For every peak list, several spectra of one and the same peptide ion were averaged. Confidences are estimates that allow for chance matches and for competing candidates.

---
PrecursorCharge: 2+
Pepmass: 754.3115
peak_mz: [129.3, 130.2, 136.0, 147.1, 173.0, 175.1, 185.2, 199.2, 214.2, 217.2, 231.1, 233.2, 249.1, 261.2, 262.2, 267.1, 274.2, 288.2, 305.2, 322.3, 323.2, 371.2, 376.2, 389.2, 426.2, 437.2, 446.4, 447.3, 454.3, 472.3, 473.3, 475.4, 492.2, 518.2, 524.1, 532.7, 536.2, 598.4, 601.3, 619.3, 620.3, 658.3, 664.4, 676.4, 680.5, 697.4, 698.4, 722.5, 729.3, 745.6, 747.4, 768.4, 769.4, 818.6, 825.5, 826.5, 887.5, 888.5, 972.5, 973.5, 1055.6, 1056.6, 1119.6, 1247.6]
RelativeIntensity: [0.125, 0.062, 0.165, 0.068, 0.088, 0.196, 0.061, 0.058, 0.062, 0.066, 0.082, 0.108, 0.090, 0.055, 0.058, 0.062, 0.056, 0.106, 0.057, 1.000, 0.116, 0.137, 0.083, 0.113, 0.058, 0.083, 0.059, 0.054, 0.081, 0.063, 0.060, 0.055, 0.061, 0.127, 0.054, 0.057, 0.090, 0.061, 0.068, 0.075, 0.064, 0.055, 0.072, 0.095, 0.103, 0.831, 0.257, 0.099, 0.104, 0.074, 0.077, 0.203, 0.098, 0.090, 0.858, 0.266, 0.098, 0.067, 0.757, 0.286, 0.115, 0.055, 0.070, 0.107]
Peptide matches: {"DGDTM(+15.99)FGAPYDFR": "firm"}
Elemental formula: C66H90N16O23S; Calculated mass: 1506.6085 Da; Residues whose order the peaks leave open: D1-G2, P9-Y10
Fragment matches: b_2 (173.0), y_1 (175.1), b_3 (288.2), y_2-NH3 (305.2), y_2 (322.3), b_4-H2O (371.2), b_4 (389.2), y_3 (437.2), b_5-H2O (518.2), b_5 (536.2), y_5 (697.4), y_5 M+1 (698.4), p-H2O++ (745.6), y_6 (768.4), y_6 M+1 (769.4), y_7 (825.5), y_7 M+1 (826.5), y_8 (972.5), y_8 M+1 (973.5), y_9 (1119.6)

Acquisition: Taxonomy: Zea mays. Peptide fragmentation: HCD. Low-resolution MS/MS; allow 0.5 m/z on fragment masses.